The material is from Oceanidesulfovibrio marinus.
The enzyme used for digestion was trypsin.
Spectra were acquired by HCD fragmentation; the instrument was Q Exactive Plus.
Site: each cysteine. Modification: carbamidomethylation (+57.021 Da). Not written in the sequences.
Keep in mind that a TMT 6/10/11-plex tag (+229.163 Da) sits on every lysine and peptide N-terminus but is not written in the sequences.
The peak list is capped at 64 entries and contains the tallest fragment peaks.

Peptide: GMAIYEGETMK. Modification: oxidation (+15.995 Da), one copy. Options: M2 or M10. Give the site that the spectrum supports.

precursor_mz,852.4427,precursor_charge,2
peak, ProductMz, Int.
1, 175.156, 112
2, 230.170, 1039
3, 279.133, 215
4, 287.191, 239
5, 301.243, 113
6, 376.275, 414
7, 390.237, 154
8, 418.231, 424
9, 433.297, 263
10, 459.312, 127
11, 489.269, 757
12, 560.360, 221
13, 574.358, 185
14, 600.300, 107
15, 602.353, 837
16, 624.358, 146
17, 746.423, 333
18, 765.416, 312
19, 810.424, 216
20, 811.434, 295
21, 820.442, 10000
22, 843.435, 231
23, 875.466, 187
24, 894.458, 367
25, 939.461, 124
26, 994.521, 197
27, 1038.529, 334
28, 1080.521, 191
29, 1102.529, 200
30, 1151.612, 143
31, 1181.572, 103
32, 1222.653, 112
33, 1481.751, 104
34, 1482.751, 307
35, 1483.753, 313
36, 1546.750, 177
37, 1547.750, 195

The observation of b2 at 418.231, b3 at 489.269 and b4 at 602.353 is consistent with M10 and inconsistent with M2. M10 carries the modification: GMAIYEGETM[+15.9949]K.

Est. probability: 99%
Matched peaks: 376.275 = y1, 624.358 = y3, 810.424 = y5, 939.461 = y6, 1102.529 = y7, 287.191 = b1, 418.231 = b2, 489.269 = b3, 602.353 = b4, 765.416 = b5, 894.458 = b6, 1080.521 = b8, 1181.572 = b9, 459.312 = y2-CH4SO, 560.360 = y3-CH4SO, 746.423 = y5-CH4SO, 875.466 = y6-CH4SO, 1038.529 = y7-CH4SO, 1151.612 = y8-CH4SO, 1222.653 = y9-CH4SO, 390.237 = a2, 574.358 = a4, 820.442 = p-CH4SO 2+, 843.435 = p-H2O 2+, 230.170 = cleaved tag